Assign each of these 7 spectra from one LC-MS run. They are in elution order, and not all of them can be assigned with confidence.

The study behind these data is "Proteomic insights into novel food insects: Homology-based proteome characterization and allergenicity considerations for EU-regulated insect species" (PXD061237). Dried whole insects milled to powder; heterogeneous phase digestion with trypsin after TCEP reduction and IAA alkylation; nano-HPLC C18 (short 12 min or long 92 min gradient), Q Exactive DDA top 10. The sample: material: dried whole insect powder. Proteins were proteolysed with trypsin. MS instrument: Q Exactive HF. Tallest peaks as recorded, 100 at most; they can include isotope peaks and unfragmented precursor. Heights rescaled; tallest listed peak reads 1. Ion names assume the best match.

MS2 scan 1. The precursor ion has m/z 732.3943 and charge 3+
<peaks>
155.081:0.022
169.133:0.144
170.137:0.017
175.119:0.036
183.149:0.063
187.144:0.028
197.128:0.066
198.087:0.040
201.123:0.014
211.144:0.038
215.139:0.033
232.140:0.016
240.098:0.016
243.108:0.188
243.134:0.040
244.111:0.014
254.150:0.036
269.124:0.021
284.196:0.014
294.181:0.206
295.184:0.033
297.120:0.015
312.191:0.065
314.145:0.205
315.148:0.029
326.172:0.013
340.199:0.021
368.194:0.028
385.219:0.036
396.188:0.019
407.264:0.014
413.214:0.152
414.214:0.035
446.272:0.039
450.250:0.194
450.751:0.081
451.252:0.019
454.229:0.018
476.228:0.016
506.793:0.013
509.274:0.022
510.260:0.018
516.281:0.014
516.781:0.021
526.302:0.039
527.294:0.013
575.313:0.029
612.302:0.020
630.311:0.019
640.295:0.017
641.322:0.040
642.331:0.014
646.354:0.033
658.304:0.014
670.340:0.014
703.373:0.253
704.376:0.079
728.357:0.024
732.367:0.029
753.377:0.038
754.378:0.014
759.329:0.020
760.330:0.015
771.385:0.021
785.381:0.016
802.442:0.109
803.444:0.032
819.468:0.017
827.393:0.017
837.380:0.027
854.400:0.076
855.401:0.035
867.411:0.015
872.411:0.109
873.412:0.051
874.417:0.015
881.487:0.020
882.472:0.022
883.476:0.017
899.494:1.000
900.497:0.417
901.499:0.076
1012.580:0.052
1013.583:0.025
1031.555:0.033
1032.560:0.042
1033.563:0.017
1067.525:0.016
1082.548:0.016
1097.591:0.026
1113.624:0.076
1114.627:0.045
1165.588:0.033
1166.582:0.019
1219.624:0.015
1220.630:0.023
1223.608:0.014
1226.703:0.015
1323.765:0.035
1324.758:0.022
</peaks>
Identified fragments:
169.133 → int PV-28
170.137 → int PV-28 isotope
175.119 → y1
183.149 → int PI-28
187.144 → int IT-28
197.128 → int PV
211.144 → int PI
215.139 → int IT
232.140 → y2
243.108 → b2
244.111 → b2 isotope
254.150 → int PVG
284.196 → int AVL
294.181 → int PIT-18
295.184 → int PIT-18 isotope
297.120 → b3-17
312.191 → int PIT
314.145 → b3
315.148 → b3 isotope
385.219 → a4
396.188 → b4-17
413.214 → b4
414.214 → b4 isotope
446.272 → y4
450.250 → y9^2+
450.751 → y9^2+ isotope
451.252 → y9^2+ 2nd isotope
454.229 → int PVGAE
506.793 → y10^2+
509.274 → b5-17
526.302 → b5
575.313 → y5
641.322 → b6
642.331 → b6 isotope
646.354 → y6
703.373 → y7
704.376 → y7 isotope
728.357 → b7
785.381 → b8
802.442 → y8
803.444 → y8 isotope
854.400 → b9-18
855.401 → b9-18 isotope
872.411 → b9
873.412 → b9 isotope
874.417 → b9 2nd isotope
881.487 → y9-18
882.472 → y9-17
883.476 → y9-17 isotope
899.494 → y9
900.497 → y9 isotope
901.499 → y9 2nd isotope
1012.580 → y10
1013.583 → y10 isotope
1032.560 → y21-17^2+
1082.548 → b11
1113.624 → y11
1114.627 → y11 isotope
1165.588 → b12-18
1166.582 → b12-18 isotope
1226.703 → y12
1323.765 → y13
1324.758 → y13 isotope
Assignment: (cam)-GQAVLDSGSPITIPVGAETLGR [favoured, 70%]
Precursor neutral mass: 2194.161 Da

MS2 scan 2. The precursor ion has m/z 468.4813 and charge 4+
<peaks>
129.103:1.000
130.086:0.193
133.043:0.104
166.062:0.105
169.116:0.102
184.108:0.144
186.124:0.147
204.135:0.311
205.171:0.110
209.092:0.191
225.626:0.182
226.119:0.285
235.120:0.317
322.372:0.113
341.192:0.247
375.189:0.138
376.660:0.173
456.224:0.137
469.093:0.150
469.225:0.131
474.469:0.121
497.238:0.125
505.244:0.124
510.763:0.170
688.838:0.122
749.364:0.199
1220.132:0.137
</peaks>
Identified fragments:
129.103 → y1-18
130.086 → y1-17
186.124 → y2-18
204.135 → y2
456.224 → y4
Assignment: KLQDEIDTVNEEHN(deam)GK selected as M+1 [uncertain, 60%]
Precursor neutral mass: 1869.896 Da (M+1 peak)

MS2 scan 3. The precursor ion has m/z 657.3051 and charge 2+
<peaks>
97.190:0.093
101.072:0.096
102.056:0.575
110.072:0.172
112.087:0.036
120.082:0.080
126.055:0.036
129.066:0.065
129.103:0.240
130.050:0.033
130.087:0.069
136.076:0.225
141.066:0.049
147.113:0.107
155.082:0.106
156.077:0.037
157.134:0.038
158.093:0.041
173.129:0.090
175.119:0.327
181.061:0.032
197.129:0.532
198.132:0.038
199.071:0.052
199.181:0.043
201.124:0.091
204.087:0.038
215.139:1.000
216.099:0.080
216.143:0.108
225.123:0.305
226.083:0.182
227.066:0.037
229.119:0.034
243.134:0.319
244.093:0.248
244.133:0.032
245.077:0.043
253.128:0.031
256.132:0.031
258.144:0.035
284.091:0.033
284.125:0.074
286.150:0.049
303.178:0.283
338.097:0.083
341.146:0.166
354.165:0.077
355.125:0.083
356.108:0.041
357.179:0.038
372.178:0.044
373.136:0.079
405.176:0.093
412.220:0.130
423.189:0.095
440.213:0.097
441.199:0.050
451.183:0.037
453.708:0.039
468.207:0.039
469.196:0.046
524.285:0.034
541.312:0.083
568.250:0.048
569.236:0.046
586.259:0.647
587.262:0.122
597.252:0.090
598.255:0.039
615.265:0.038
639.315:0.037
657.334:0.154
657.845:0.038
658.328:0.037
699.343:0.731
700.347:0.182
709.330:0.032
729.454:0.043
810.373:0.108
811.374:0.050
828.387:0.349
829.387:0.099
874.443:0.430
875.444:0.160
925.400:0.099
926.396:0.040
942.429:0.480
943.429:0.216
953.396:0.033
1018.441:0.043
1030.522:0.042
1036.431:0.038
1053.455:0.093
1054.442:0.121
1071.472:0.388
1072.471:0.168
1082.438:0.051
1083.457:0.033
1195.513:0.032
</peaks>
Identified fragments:
101.072 → Imm-Q
102.056 → a1
112.087 → Imm-R-17
158.093 → y1-17
175.119 → y1
215.139 → a2
216.099 → int EN-28
216.143 → a2 isotope
225.123 → b2-18
226.083 → int EN-18
243.134 → b2
244.093 → int EN
286.150 → y2-17
303.178 → y2
354.165 → b3-18
355.125 → int ENE-18
357.179 → int LEN
372.178 → b3
373.136 → int ENE
468.207 → b4-18
469.196 → b4-17
568.250 → y5-18
569.236 → y5-17
586.259 → y5
587.262 → y5 isotope
597.252 → b5-18
598.255 → b5-18 isotope
615.265 → b5
699.343 → y6
700.347 → y6 isotope
810.373 → y7-18
811.374 → y7-18 isotope
828.387 → y7
829.387 → y7 isotope
925.400 → y8-17
926.396 → y8-17 isotope
942.429 → y8
943.429 → y8 isotope
1053.455 → y9-18
1054.442 → y9-17
1071.472 → y9
1072.471 → y9 isotope
Assignment: ELENELD(-h2o)GEQR [probable, 85%]
Chemical formula: C53H84N16O23
Error: +4.7 ppm
Share of listed intensity explained: 63%
Bonds covered: 7 of 10
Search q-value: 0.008
Precursor neutral mass: 1312.596 Da

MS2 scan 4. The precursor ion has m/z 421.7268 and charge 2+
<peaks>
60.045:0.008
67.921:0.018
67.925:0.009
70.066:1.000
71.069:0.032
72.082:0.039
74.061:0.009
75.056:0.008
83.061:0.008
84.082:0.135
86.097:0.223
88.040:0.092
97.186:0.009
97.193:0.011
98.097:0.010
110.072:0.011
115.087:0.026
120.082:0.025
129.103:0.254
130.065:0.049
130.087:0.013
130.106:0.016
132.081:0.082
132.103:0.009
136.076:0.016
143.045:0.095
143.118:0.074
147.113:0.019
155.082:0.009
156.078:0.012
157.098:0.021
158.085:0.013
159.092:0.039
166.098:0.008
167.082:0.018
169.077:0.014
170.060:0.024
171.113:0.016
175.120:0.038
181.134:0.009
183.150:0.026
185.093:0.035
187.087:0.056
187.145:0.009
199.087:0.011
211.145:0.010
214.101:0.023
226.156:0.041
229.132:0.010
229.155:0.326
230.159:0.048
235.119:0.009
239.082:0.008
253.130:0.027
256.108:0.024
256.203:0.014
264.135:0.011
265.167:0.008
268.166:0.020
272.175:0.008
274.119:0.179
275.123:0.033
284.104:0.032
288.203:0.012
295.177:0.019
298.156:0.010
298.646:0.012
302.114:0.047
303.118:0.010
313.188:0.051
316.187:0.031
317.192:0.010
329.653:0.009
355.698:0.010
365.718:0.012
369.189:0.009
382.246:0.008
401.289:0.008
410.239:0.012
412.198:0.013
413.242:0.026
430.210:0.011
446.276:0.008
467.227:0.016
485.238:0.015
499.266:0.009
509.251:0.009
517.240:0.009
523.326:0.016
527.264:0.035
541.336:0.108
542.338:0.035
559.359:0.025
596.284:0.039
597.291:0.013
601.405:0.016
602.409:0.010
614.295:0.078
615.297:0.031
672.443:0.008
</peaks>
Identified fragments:
60.045 → Imm-S
70.066 → Imm-P
71.069 → Imm-P isotope
84.082 → Imm-K-17
86.097 → Imm-L/I
88.040 → a1
132.103 → y1
157.098 → int PS-28
159.092 → Imm-W
167.082 → int PS-18
185.093 → int PS
211.145 → y2-18
226.156 → int KP
229.155 → y2
230.159 → y2 isotope
264.135 → b4^2+
274.119 → a2
275.123 → a2 isotope
284.104 → b2-18
295.177 → int KPS-18
298.646 → b5-18^2+
302.114 → b2
303.118 → b2 isotope
313.188 → int KPS
316.187 → y3
317.192 → y3 isotope
355.698 → y6-17^2+
410.239 → int KPSP
412.198 → b3-18
413.242 → y4
430.210 → b3
499.266 → a4
509.251 → b4-18
523.326 → y5-18
527.264 → b4
541.336 → y5
542.338 → y5 isotope
596.284 → b5-18
597.291 → b5-18 isotope
614.295 → b5
615.297 → b5 isotope
Assignment: DWKPSPL [probable, 85%]
Chemical formula: C40H59N9O11
Error: +6.7 ppm
Share of listed intensity explained: 68%
Bonds covered: 5 of 6
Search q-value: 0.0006
Protein match: Vitellogenin B (A0A4Y5R7W2)
Residues: 1090-1096
Precursor neutral mass: 841.439 Da
Termini: one end was not made by the enzyme

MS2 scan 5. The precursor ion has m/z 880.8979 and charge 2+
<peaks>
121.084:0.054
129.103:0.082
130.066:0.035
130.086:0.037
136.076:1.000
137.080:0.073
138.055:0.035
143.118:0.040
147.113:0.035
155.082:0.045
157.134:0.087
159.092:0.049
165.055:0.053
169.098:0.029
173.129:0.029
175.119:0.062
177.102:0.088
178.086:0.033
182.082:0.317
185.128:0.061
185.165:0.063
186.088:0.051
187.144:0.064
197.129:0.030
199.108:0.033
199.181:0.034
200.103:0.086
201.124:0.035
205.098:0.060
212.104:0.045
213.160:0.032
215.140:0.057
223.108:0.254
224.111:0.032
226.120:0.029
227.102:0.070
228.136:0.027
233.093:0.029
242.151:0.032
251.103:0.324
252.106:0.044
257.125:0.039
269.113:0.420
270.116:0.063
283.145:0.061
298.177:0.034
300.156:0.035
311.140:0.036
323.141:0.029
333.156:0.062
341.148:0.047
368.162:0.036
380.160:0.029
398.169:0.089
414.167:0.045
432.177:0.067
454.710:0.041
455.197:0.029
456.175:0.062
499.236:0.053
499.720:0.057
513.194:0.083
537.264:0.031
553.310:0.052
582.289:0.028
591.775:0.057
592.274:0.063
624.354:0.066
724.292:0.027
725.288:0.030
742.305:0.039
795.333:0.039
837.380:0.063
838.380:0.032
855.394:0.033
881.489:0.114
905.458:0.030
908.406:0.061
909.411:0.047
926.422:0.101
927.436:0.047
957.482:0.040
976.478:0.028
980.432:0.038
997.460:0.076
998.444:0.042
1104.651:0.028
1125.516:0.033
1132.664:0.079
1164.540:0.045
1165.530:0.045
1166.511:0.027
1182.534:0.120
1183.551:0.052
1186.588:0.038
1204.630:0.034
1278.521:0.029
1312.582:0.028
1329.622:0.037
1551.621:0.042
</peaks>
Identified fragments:
136.076 → Imm-Y
137.080 → Imm-Y isotope
155.082 → int GP
157.134 → a2
177.102 → int GF-28
182.082 → y1
185.128 → b2
186.088 → int QG
200.103 → int AQ
205.098 → int GF
212.104 → int PN
242.151 → b3
251.103 → y2-18
252.106 → y2-18 isotope
257.125 → int AQG
269.113 → y2
270.116 → y2 isotope
283.145 → int FY-28
311.140 → int FY
333.156 → int QGF
341.148 → int PNE
368.162 → int GFY
380.160 → int FYS-18
398.169 → int FYS
414.167 → y3-18
432.177 → y3
456.175 → int PNED
513.194 → int PNEDG
582.289 → b6
837.380 → b9-18
838.380 → b9-18 isotope
855.394 → b9
908.406 → b10-18
909.411 → b10-18 isotope
926.422 → b10
980.432 → b11-17
997.460 → b11
1125.516 → b12
1164.540 → b13-18
1182.534 → b13
1312.582 → b14-17
Assignment: AIGPNEDGTAAQGFYSY [secure, 99%]
Chemical formula: C78H109N19O28
Error: +7.0 ppm
Share of listed intensity explained: 60%
Bonds covered: 11 of 16
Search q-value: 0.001
Protein match: Endocuticle structural glycoprotein Abd-1 (Abd-1, A0A222NTA5)
Residues: 119-135
Precursor neutral mass: 1759.781 Da
Termini: one end was not made by the enzyme

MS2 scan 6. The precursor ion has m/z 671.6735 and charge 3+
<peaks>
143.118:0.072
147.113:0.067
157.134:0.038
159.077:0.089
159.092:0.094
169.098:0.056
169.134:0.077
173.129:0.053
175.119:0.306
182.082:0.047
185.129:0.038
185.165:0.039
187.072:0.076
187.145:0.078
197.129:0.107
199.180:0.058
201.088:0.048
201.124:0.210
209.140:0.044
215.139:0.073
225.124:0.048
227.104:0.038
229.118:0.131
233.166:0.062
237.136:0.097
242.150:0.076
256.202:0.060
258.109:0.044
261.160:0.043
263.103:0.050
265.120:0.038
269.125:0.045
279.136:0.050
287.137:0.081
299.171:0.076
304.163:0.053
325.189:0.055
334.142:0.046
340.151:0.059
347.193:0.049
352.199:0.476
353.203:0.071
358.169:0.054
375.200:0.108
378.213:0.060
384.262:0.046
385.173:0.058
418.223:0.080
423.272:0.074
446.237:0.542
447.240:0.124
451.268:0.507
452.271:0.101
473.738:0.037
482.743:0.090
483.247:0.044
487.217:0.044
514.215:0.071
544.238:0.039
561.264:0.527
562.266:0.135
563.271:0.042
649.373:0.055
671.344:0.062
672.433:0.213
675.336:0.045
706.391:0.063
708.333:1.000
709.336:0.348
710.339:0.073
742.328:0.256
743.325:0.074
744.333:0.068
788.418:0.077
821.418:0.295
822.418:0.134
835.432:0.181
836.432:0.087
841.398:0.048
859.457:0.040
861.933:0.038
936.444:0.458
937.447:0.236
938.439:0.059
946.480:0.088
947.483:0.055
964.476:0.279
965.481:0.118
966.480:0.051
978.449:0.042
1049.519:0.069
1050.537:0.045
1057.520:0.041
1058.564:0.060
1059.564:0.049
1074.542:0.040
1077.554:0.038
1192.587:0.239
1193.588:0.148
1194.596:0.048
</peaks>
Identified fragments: none
Assignment: unidentified
Precursor neutral mass: 2011.999 Da

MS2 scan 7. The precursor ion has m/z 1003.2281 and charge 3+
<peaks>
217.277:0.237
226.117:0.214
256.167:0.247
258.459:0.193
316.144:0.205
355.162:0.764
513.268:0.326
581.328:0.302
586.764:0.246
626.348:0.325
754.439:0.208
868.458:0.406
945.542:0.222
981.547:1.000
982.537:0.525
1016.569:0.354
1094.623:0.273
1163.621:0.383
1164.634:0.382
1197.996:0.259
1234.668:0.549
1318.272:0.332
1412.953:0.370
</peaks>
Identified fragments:
226.117 → int PQ
256.167 → b2
355.162 → int PQE
513.268 → b4
581.328 → int PQELL
626.348 → b5
868.458 → b7
945.542 → y8
981.547 → b8
1016.569 → y9
1094.623 → b9
1163.621 → y10
1164.634 → y10 isotope
1234.668 → y11
Assignment: (cam)-VVEQLQNLIVPQELLAFAQEIVSELK [uncertain, 40%]
Precursor neutral mass: 3006.662 Da